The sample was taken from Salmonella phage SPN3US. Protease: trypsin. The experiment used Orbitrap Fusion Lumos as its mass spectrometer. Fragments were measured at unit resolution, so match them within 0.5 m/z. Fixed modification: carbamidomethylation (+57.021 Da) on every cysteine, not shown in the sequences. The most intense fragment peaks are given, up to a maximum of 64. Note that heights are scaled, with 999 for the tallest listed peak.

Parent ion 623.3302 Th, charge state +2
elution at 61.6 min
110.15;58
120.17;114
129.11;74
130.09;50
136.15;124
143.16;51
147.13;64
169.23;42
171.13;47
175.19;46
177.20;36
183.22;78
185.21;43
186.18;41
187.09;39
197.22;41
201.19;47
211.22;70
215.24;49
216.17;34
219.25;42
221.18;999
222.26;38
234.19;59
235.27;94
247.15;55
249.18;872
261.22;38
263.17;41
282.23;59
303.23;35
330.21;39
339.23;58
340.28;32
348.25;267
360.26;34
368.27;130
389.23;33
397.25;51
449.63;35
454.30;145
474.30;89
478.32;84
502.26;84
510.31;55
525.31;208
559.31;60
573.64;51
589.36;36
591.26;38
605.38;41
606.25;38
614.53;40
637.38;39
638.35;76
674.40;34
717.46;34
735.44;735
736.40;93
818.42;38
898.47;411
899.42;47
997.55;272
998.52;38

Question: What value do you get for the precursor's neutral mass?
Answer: In daltons, 1244.646, from (m/z − 1.00728) × 2.

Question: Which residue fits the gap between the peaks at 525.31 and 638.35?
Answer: With a residue mass of 113.08, leucine or isoleucine (L/I) matches the gap of 113.04.

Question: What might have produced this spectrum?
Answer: TFVYPIAGYSK
Confidence in the match: 0.99

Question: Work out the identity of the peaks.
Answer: 147.13 [y1] | 234.19 [y2] | 397.25 [y3] | 454.30 [y4] | 525.31 [y5] | 263.17 [y5^2] | 638.35 [y6] | 735.44 [y7] | 368.27 [y7^2] | 898.47 [y8] | 997.55 [y9] | 249.18 [b2] | 348.25 [b3] | 129.11 [y1-H2O] | 717.46 [y7-H2O] | 330.21 [b3-H2O] | 221.18 [a2] | 120.17 [Imm-F] | 136.15 [Imm-Y] | 736.40 [y7+i] | 899.42 [y8+i] | 998.52 [y9+i]

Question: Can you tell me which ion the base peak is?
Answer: The signal at m/z 221.18 is annotated a2: the first 2 residues (TF), charge 1+, minus CO.

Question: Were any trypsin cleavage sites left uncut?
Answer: No, none.

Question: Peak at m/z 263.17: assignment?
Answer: The signal at m/z 263.17 corresponds to y5^2, namely the last 5 residues (AGYSK), charge 2+.

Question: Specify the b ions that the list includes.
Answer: b2 and b3.